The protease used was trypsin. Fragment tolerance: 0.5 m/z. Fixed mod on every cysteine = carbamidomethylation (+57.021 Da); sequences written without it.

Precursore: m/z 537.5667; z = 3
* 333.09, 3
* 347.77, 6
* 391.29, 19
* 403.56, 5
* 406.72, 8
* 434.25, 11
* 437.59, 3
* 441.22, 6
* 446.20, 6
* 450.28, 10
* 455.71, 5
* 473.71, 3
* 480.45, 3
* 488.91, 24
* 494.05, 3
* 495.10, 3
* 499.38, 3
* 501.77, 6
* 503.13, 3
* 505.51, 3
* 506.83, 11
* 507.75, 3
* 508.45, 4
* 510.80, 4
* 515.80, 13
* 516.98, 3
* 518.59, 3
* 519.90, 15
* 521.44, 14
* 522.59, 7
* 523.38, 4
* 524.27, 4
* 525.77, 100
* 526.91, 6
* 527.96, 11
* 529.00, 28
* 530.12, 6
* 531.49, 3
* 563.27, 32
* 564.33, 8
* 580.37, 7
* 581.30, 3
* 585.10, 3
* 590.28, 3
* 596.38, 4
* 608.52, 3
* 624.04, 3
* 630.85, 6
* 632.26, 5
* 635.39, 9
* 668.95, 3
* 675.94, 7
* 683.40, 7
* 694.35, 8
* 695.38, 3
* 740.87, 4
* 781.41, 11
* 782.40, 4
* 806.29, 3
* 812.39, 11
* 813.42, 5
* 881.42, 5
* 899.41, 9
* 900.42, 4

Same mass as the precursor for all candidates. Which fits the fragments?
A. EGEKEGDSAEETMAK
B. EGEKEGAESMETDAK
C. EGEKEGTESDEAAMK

Candidate B, EGEKEGAESMETDAK.

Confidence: 0.99
Peaks accounted for: 391.29 y7 2+; 406.72 b8-H2O 2+; 434.25 y4; 450.28 b9-H2O 2+; 515.80 b10-H2O 2+; 519.90 y10 2+; 563.27 y5; 564.33 y5 iso1; 694.35 y6; 695.38 y6 iso1; 781.41 y7; 782.40 y7 iso1; 812.39 b8-H2O; 813.42 b8-H2O iso1; 899.41 b9-H2O; 900.42 b9-H2O iso1